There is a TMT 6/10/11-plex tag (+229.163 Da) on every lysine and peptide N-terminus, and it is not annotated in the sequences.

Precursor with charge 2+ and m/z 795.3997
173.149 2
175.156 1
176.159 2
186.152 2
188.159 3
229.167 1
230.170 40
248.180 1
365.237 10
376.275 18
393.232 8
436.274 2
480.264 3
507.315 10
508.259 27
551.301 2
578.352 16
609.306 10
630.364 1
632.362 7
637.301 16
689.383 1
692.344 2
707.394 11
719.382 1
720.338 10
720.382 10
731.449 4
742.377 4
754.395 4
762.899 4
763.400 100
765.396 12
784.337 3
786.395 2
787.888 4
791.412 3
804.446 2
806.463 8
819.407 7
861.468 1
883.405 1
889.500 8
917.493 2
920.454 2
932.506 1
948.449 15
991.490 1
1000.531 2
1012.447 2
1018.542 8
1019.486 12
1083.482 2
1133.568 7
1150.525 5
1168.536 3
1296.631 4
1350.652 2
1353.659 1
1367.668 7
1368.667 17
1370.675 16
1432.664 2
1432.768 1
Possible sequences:
1. YDEM(ox)VEAMK: 99%
Chemical formula: C63[13C]8H114N12[15N]2O22S2 | Error: -2.1 ppm | Neutral mass: 1588.785 Da | Residues the ladder does not order: none
Peak assignments:
- 230.170: whole tag
- 365.237: a1+
- 376.275: y1+
- 393.232: b1+
- 480.264: a2+
- 507.315: y2+
- 508.259: b2+
- 578.352: y3+
- 609.306: a3+
- 637.301: b3+
- 689.383: y4-H2O+
- 707.394: y4+
- 720.338: b4-CH4SO+
- 763.400: prec-CH4SO++
- 784.337: b4+
- 786.395: prec-H2O++
- 806.463: y5+
- 819.407: b5-CH4SO+
- 883.405: b5+
- 889.500: y6-CH4SO+
- 948.449: b6-CH4SO+
- 1012.447: b6+
- 1018.542: y7-CH4SO+
- 1019.486: b7-CH4SO+
- 1083.482: b7+
- 1133.568: y8-CH4SO+
- 1150.525: b8-CH4SO+

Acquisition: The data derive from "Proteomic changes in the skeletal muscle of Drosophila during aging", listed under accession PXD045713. The sample analysed here came from Drosophila melanogaster. Conditions of this sample: run type: fraction series; strain: w1118; material: thorax (skeletal muscle), male; mixed conditions: age 1 week and 8 weeks; fraction: 2. Cleaved with trypsin. Instrument: Orbitrap Fusion; fragmentation: HCD.